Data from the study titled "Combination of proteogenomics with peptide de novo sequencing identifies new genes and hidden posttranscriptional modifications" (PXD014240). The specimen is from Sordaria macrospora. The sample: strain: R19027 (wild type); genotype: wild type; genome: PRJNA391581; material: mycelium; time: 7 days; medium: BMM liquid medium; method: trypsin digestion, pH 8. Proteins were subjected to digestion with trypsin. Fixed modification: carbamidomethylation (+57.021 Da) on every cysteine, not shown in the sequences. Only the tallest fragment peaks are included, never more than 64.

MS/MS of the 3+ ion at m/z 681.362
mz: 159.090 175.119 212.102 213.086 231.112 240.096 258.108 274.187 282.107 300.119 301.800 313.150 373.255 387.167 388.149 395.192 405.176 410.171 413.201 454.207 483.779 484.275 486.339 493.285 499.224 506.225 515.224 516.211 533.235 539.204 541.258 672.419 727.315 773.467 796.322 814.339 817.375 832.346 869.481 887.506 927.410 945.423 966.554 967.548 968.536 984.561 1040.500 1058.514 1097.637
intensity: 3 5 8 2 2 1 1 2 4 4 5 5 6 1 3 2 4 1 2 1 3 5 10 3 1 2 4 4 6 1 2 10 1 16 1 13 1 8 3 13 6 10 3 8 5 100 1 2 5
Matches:
* QFEQPDSLLPNTWIVVR (prob. 0.98)
PTMs: none | Elemental formula: C94H144N24O27 | Theoretical neutral mass: 2041.0633 Da | Backbone bonds with an ion: 12 of 16 | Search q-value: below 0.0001
Peak annotations: 159.09 [imm(W)] | 175.12 [y1] | 212.10 [PN internal] | 213.09 [PD internal] | 240.10 [EQ-H2O internal] | 258.11 [EQ internal] | 274.19 [y2] | 282.11 [PDS-H2O internal] | 300.12 [PDS internal] | 313.15 [PNT internal] | 373.26 [y3] | 387.17 [b3-H2O] | 388.15 [b3-NH3] | 405.18 [b3] | 413.20 [PDSL internal] | 483.78 [y8-H2O++] | 484.28 [y8-NH3++] | 486.34 [y4] | 515.22 [b4-H2O] | 516.21 [b4-NH3] | 533.24 [b4] | 672.42 [y5] | 773.47 [y6] | 814.34 [b7-H2O] | 832.35 [b7] | 887.51 [y7] | 945.42 [b8] | 966.55 [y8-H2O] | 984.56 [y8] | 1040.50 [b9-H2O] | 1058.51 [b9] | 1097.64 [y9]